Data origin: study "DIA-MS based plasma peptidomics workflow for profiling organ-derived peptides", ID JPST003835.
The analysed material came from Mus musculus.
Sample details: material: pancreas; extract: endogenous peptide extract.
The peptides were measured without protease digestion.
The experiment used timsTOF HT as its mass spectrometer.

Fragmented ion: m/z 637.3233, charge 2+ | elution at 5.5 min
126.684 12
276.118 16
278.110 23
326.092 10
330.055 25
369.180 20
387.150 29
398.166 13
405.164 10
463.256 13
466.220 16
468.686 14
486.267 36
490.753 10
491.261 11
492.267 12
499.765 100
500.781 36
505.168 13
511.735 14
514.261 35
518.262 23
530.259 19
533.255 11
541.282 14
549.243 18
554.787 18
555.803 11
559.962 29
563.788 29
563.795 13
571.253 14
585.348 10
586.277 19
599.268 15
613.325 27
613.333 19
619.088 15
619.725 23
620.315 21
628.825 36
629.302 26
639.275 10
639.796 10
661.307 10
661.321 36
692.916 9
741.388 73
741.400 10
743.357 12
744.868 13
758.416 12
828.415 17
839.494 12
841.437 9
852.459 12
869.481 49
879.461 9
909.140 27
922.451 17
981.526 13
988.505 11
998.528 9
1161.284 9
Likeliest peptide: REEVVQKEQE [99%]
Modified residues: none
Molecular formula: C52H88N16O21
Matched intensity: 40%
Backbone bonds with an ion: 7 of 9
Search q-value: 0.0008
Precursor neutral mass: 1272.632 Da
Order not fixed by the main ion series: R1-E2, E3-V4
Assigned peaks:
| m/z | ion |
|---|---|
| 276.118 | y2 |
| 387.150 | y3-H2O |
| 398.166 | b3-NH3 |
| 405.164 | y3 |
| 486.267 | a4 |
| 499.765 | b8^2 |
| 514.261 | b4 |
| 533.255 | y4 |
| 554.787 | b9-H2O^2 |
| 563.795 | b9^2 |
| 613.333 | b5 |
| 661.321 | y5 |
| 741.388 | b6 |
| 743.357 | y6-NH3 |
| 841.437 | y7-H2O |
| 852.459 | b7-NH3 |
| 869.481 | b7 |
| 988.505 | y8 |
| 998.528 | b8 |